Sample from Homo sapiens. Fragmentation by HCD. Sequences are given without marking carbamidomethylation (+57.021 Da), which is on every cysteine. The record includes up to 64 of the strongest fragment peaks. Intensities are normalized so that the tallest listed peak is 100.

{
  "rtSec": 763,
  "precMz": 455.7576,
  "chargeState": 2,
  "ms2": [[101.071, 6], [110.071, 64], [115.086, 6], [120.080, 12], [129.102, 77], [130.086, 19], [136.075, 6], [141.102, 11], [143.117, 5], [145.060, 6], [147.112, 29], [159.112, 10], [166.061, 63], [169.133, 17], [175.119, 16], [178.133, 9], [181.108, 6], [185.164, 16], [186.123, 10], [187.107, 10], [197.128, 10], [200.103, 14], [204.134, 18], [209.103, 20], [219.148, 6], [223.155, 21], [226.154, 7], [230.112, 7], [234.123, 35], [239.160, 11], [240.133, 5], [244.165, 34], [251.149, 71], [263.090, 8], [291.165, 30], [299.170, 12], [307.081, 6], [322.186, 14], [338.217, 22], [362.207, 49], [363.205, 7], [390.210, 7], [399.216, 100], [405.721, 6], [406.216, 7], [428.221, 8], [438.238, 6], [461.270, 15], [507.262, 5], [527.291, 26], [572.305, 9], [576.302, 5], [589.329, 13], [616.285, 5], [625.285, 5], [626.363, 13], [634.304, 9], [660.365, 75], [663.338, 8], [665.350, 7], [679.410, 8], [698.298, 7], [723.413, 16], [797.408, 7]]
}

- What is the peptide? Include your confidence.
  - IHAQVASGK (99%)

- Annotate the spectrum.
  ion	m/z
immonium Q	101.071
immonium H	110.071
y1-18	129.102
y1-17	130.086
int(SG)	145.060
y1	147.112
int(HA-28)	181.108
y2-18	186.123
y2-17	187.107
int(AQ)	200.103
y2	204.134
int(HA)	209.103
a2	223.155
b2	251.149
y3	291.165
int(AQV)	299.170
b3	322.186
y8-18^2	390.210
y8^2	399.216
y5	461.270
y6-17	572.305
y6	589.329
y7	660.365

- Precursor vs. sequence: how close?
  theoretical_mz=455.7589; error=-2.8 ppm.

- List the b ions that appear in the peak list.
  b2 and b3.

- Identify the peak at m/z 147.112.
  Ion: y1. m/z: 147.112. Corresponds to the last residue (K), charge 1+.

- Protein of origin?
  Peptidyl-prolyl cis-trans isomerase FKBP9 (FKBP9, O95302), residues 517 to 525; number of other genes with the same peptide: 1.